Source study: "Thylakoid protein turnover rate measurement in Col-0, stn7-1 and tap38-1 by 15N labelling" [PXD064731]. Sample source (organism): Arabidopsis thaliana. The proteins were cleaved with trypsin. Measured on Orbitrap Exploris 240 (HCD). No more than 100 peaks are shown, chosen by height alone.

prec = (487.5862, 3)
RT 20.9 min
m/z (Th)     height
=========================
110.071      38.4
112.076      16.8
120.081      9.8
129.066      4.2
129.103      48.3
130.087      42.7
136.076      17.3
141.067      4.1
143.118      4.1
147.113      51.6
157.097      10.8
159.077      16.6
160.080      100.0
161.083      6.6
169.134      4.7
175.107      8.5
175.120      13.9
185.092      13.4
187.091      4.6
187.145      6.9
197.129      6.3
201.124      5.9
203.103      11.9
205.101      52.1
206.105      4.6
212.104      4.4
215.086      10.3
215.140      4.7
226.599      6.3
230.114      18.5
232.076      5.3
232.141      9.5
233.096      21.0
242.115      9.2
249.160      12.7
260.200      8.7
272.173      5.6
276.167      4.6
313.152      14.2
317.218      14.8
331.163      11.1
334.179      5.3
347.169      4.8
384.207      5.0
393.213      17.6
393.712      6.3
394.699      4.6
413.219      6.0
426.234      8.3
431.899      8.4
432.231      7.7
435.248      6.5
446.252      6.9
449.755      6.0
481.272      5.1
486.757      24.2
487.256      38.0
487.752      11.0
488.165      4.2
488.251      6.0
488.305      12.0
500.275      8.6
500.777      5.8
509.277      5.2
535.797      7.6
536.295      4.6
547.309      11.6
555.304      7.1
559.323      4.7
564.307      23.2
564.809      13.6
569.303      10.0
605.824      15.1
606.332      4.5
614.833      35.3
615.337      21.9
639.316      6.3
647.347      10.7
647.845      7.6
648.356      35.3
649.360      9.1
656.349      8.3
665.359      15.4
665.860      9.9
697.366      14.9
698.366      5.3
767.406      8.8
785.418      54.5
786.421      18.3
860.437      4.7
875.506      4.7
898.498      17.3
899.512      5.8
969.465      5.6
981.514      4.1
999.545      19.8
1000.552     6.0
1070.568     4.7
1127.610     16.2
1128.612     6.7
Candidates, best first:
- MTTGATIHTTEGLK [99%]
PTMs: none
Calculated monoisotopic mass: 1459.7341 Da
Error: +1.8 ppm
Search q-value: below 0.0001
Assigned peaks: 110.071 -> imm(H), 129.066 -> int GA, 129.103 -> y1-H2O, 130.087 -> y1-NH3, 141.067 -> int TG-H2O, 147.113 -> y1, 159.077 -> int TG, 175.107 -> int TT-CO, 185.092 -> int TT-H2O, 187.145 -> int TI-CO, 197.129 -> int TI-H2O, 203.103 -> int TT, 205.101 -> a2, 206.105 -> a2 13C, 212.104 -> int TGA-H2O, 215.086 -> b2-H2O, 215.140 -> int TI, 230.114 -> int TGA, 233.096 -> b2, 260.200 -> y2, 317.218 -> y3, 331.163 -> int TTGA, 384.207 -> y7-H2O^2, 393.213 -> y7^2, 393.712 -> y7^2 13C, 449.755 -> y8^2, 500.275 -> y9^2, 500.777 -> y9^2 13C, 535.797 -> y10^2, 536.295 -> y10^2 13C, 547.309 -> y5, 555.304 -> y11-H2O^2, 564.307 -> y11^2, 564.809 -> y11^2 13C, 605.824 -> y12-H2O^2, 614.833 -> y12^2, 615.337 -> y12^2 13C, 648.356 -> y6, 649.360 -> y6 13C, 656.349 -> y13-H2O^2, 665.359 -> y13^2, 665.860 -> y13^2 13C, 767.406 -> y7-H2O, 785.418 -> y7, 786.421 -> y7 13C, 898.498 -> y8, 999.545 -> y9, 1000.552 -> y9 13C, 1127.610 -> y11, 1128.612 -> y11 13C